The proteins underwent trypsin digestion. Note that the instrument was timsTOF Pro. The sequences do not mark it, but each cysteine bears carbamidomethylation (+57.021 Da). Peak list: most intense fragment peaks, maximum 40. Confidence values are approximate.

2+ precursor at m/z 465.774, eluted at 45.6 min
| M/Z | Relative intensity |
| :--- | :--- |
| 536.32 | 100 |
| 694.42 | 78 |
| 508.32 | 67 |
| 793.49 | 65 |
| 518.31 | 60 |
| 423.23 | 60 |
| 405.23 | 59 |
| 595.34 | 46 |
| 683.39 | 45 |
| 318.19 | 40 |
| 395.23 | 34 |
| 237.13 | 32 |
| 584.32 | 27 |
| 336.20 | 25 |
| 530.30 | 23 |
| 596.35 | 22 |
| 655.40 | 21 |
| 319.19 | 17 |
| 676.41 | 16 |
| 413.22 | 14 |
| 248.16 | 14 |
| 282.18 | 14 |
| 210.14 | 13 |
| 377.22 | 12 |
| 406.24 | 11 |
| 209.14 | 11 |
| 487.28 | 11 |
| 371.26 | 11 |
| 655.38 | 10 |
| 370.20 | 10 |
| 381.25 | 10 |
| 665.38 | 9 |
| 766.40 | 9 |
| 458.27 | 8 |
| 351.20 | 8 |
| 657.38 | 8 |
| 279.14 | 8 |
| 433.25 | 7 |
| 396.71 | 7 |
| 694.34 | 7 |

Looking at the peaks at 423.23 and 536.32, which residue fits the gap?
It works out to 113.09, which fits leucine or isoleucine (L/I) (residue mass 113.08).

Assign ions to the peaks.
248.16 (y2+ +TK), 395.23 (y3+ +F), 508.32 (y4+ +L), 595.34 (y5+ +S), 694.42 (y6+ +V), 793.49 (y7+ +V), 237.13 (b2+ +HV), 336.20 (b3+ +V), 423.23 (b4+ +S), 536.32 (b5+ +L), 683.39 (b6+ +F), 377.22 (y3-H2O+), 676.41 (y6-H2O+), 318.19 (b3-H2O+), 405.23 (b4-H2O+), 518.31 (b5-H2O+), 665.38 (b6-H2O+), 209.14 (a2+)

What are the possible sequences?
1. HVVSLFTK | 99%

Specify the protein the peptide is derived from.
Hypoxanthine phosphoribosyltransferase (EDS130_LOCUS19113, A0A814YKE1, Adineta ricciae), residues 173 to 180; it is shared, with other genes numbering 2.

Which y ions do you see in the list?
y2, y3, y4, y5, y6 and y7.

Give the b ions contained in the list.
b2, b3, b4, b5 and b6.

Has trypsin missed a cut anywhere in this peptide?
No missed cleavages.